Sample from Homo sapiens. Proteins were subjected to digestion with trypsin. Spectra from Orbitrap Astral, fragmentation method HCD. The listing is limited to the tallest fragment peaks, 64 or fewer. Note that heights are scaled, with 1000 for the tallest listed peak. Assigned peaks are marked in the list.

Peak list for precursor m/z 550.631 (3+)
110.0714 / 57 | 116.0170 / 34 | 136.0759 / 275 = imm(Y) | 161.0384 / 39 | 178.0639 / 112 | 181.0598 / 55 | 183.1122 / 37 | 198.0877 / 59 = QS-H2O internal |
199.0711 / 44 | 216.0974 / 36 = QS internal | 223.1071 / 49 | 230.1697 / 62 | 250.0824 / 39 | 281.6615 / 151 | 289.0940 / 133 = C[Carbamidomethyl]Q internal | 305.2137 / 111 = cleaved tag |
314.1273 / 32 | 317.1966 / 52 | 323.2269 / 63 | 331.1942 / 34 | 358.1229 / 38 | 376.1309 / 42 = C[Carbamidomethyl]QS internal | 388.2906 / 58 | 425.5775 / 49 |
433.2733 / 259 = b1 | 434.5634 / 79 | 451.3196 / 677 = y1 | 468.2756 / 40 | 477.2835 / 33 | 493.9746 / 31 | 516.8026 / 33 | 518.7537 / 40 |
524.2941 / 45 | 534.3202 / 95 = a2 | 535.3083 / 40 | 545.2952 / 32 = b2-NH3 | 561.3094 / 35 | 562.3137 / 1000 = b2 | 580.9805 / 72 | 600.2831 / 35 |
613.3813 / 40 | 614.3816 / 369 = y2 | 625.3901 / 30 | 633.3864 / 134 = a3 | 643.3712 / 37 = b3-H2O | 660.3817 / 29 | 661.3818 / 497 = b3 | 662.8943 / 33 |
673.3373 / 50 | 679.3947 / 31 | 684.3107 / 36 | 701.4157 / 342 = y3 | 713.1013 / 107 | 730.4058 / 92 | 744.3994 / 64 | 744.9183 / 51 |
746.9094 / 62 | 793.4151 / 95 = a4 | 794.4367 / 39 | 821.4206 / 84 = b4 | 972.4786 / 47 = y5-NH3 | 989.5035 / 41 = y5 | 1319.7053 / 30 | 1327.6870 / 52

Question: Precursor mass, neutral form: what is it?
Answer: Using (m/z − 1.00728) × 3, the mass is 1648.871 Da.

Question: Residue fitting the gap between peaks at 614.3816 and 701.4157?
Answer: Difference 87.0341, in line with serine (S) (residue mass 87.0320).

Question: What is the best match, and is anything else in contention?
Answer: [TMTpro]-QEVC[Carbamidomethyl]QSYK[TMTpro]
P(correct): 99%
Close rivals: -

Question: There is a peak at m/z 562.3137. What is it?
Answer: That peak, m/z 562.3137, is b2: the first 2 residues (QE), charge 1+.

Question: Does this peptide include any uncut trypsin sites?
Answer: None were missed.

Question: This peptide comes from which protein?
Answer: Annexin A6 (ANXA6, P08133), residues 56 to 63.